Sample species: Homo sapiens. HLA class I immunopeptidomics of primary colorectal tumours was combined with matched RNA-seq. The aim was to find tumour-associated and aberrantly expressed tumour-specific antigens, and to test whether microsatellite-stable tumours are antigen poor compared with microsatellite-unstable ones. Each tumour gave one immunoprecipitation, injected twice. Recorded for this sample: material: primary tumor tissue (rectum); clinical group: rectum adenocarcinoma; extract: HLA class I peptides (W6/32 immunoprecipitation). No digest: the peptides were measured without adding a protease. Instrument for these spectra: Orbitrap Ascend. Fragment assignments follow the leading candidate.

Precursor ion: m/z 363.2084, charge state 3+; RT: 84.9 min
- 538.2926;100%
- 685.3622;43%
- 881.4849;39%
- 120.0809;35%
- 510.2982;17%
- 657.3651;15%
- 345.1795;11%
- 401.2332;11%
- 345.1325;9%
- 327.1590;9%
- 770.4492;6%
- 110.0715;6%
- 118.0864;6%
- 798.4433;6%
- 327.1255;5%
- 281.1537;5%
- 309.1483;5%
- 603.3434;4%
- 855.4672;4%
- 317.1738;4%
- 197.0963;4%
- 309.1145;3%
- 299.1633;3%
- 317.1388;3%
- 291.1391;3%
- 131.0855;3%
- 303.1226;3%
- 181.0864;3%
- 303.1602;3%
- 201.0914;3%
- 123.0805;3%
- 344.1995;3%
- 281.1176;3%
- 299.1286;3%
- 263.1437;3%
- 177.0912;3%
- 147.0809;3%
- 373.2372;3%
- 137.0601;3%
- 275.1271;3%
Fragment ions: 118.0864 [y1] | 344.1995 [y6^2] | 401.2332 [b3] | 538.2926 [b4] | 685.3622 [b5] | 798.4433 [b6] | 881.4849 [b7-H2O] | 373.2372 [a3] | 510.2982 [a4] | 657.3651 [a5] | 770.4492 [a6] | 110.0715 [imm H] | 120.0809 [imm F]
Peptide candidates:
1. RMLHFLTAV (confidence 99%)
Formula: C50H82N14O11S
Precursor error: +2.3 ppm
Intensity explained: 72%
From protein: Ataxin-2-like protein (ATXN2L, Q8WWM7)
Protein positions: 122-130
Residues whose order the peaks leave open: R1-L3, T7-A8